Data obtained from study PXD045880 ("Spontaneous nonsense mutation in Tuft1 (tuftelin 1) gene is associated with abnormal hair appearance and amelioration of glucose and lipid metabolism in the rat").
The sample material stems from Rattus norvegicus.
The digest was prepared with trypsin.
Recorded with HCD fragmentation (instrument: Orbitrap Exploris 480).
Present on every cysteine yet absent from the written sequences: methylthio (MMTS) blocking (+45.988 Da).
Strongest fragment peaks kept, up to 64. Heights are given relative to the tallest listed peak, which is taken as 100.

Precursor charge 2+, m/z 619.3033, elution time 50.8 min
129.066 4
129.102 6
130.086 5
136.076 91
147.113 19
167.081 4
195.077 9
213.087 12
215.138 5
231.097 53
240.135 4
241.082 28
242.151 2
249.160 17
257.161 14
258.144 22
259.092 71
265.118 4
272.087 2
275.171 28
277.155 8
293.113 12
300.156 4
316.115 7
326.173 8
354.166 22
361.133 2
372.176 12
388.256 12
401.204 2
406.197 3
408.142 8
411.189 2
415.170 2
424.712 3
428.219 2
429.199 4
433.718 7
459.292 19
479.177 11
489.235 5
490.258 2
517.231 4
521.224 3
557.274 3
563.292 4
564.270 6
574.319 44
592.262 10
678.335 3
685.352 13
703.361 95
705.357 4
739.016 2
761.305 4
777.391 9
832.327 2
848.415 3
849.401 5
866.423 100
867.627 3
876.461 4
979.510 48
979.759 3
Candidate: EELYEDAIQK [very strong, 99%]
Modifications: none; Molecular formula: C54H84N12O21; Error: +3.8 ppm; Matched intensity: 87%; Protein: Peroxisomal acyl-coenzyme A oxidase 2 (Acox2, P97562); Taxon: Rattus norvegicus
What each peak is: 866.423 [y7]; 703.361 [y6]; 136.076 [immonium Y]; 259.092 [b2]; 231.097 [a2]; 979.510 [y8]; 574.319 [y5]; 241.082 [b2-H2O]; 275.171 [y2]; 258.144 [y2-NH3]; 354.166 [b3-H2O]; 147.113 [y1]; 459.292 [y4]; 249.160 [int. LY-CO]; 257.161 [y2-H2O]; 685.352 [y6-H2O]; 388.256 [y3]; 372.176 [b3]; 293.113 [int. YE]; 479.177 [int. YEDA]; 408.142 [int. YED]; 277.155 [int. LY]; 316.115 [int. EDA]; 433.718 [y7(2+)]; 129.102 [y1-H2O]; 130.086 [y1-NH3]; 849.401 [y7-NH3]; 300.156 [int. DAI]; 761.305 [b6-H2O]; 265.118 [int. YE-CO]; 517.231 [b4-H2O]; 429.199 [int. EDAI]; 848.415 [y7-H2O]; 406.197 [int. ELY]; 424.712 [y7-H2O(2+)]; 521.224 [int. LYED]; 490.258 [y8(2+)]; 242.151 [int. IQ]; 832.327 [b7-H2O]